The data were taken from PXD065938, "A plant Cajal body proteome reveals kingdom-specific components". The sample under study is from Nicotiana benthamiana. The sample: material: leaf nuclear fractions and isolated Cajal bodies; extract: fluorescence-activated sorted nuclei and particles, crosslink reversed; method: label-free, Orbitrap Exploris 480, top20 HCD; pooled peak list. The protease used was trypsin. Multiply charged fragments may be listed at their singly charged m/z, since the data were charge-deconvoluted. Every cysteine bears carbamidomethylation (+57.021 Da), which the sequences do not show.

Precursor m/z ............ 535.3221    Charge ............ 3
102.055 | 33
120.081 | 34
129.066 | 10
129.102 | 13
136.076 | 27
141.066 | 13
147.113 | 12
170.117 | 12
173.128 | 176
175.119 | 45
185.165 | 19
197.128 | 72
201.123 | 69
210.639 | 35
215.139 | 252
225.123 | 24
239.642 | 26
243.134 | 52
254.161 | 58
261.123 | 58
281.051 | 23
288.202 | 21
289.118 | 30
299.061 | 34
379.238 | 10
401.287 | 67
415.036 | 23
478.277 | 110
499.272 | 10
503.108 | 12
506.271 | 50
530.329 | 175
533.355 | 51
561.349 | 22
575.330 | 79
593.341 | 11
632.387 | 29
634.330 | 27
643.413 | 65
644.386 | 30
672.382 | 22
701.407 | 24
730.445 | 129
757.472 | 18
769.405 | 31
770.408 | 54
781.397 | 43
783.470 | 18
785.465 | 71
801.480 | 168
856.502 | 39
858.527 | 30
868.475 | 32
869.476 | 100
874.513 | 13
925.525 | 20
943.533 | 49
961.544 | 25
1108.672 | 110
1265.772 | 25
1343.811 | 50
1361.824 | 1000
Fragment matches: y12 1361.824; a2 215.139; int SL-CO 173.128; y4 530.329; y7 801.480; y6 730.445; b4-H2O 478.277; y10 1108.672; b5-H2O 575.330; b7-H2O 785.465; int SL 201.123; y3 401.287; y5 643.413; int PR 254.161; b2 243.134; y12-H2O 1343.811; b9-H2O 943.533; y1 175.119; b8-H2O 856.502; a1 102.055; int PRPPIA 632.387; b4-H2O 2+ 239.642; b9 961.544; b2-H2O 225.123; b6-H2O 672.382; int PRPPI 561.349; y2 288.202; y7-H2O 783.470; b8 874.513; b5 593.341
Proposed sequence: ELPRPPIASLELIR (confidence 0.99)
Mods: none | Chemical formula: C73H126N20O20 | Mass error: -0.8 ppm | Observed mass: 1602.944 Da | Stretches of unproven order: E1-L2, P3-R4, P6-I7